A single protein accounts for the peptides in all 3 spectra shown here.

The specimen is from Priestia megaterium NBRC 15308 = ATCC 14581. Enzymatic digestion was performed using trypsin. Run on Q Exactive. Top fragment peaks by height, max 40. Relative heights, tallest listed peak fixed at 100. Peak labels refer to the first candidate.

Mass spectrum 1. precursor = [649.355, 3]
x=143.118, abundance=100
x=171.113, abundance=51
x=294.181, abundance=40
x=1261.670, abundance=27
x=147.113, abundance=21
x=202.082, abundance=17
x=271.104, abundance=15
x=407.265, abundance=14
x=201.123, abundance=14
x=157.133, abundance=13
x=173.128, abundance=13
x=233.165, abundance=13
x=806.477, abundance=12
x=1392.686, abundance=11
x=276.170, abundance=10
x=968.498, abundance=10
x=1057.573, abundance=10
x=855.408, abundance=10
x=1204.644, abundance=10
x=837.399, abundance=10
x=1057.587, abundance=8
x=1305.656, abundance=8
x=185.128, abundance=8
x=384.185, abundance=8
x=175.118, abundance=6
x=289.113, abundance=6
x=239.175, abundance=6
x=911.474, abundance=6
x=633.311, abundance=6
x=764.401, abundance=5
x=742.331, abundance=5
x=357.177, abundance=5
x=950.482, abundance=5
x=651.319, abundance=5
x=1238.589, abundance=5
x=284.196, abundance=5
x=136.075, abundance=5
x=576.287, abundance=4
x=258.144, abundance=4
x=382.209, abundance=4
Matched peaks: 147.113: y1 +K | 294.181: y2 +F | 407.265: y3 +I | 806.477: y7 | 1057.573: y10 +GGH | 1204.644: y11 +F | 1261.670: y12 +G | 171.113: b2 +AV | 284.196: b3 +L | 276.170: y2-H2O | 143.118: a2 | 173.128: LS-CO internal | 201.123: LS internal | 202.082: SN internal | 258.144: SLG internal | 271.104: SNS-H2O internal | 289.113: SNS internal
Call: AVLSNSLGFGGHNATIIFK
Chance of being right: 99%
Could also be: -

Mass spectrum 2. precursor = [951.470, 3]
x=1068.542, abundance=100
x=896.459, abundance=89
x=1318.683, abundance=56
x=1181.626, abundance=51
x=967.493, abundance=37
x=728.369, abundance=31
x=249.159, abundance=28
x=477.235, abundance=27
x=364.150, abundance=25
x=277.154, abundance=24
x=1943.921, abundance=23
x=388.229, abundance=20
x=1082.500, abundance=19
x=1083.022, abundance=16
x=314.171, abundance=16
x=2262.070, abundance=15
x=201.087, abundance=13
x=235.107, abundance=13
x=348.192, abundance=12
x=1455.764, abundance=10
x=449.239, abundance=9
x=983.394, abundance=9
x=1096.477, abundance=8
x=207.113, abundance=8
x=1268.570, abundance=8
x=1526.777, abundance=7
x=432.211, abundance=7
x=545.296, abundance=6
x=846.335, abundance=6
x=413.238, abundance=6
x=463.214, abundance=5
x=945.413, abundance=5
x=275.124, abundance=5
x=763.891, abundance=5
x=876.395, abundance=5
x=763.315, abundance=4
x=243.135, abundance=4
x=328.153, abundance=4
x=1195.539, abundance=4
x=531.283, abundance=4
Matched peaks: 388.229: y4 | 728.369: y8 | 896.459: y10 +PA | 967.493: y11 +A | 1068.542: y12 +T | 1181.626: y13 +I | 1318.683: y14 +H | 1526.777: y16 +AH | 763.891: y16++ | 1943.921: y21 | 277.154: b2 +IY | 348.192: b3 +A | 477.235: b4 +E | 249.159: a2 | 449.239: a4 | 201.087: AE internal | 207.113: YA-CO internal | 235.107: YA internal | 243.135: EI internal | 275.124: HH internal | 314.171: AEI internal | 364.150: YAE internal | 413.238: AEIV internal
Call: IYAEIVGYGSTGDAHHITAPAPGGEGGVR
Chance of being right: 99%
Could also be: -

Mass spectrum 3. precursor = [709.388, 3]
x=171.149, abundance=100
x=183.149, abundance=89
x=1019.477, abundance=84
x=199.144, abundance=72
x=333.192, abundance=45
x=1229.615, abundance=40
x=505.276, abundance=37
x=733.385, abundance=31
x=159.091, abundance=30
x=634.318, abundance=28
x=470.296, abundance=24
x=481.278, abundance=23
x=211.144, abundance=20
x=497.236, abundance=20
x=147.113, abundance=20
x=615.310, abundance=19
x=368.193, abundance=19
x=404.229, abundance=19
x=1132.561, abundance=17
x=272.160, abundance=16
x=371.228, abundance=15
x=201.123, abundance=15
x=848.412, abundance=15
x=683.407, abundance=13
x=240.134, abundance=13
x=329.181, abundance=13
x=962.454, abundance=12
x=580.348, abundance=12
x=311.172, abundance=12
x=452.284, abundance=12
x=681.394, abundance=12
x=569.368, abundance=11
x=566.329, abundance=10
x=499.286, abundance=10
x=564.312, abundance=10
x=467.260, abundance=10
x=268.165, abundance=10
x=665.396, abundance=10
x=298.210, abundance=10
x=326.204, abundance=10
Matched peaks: 147.113: y1 +K | 333.192: y2 +W | 404.229: y3 +A | 505.276: y4 +T | 634.318: y5 +E | 733.385: y6 +V | 848.412: y7 +D | 962.454: y8 +N | 1019.477: y9 +G | 1132.561: y10 +I | 1229.615: y11 +P | 615.310: y11++ | 199.144: b2 +VV | 298.210: b3 +V | 569.368: b6 +TGL | 683.407: b8 +GG | 665.396: b8-H2O | 171.149: a2 | 183.149: PI-CO internal | 201.123: VT internal | 211.144: PI internal | 268.165: PIG internal | 272.160: TGL internal | 329.181: TGLG internal | 371.228: VTGL internal | 497.236: PIGND internal | 159.091: imm W
Call: VVVTGLGGLTPIGNDVETAWK
Chance of being right: 99%
Could also be: -

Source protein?
3-oxoacyl-[acyl-carrier-protein] synthase 2 (fabF, A0A0B6AMI2).

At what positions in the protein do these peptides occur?
VVVTGLGGLTPIGNDVETAWK (6-26), IYAEIVGYGSTGDAHHITAPAPGGEGGVR (253-281), AVLSNSLGFGGHNATIIFK (391-409).

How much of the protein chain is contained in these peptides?
A total of 69 of 413 residues (17%).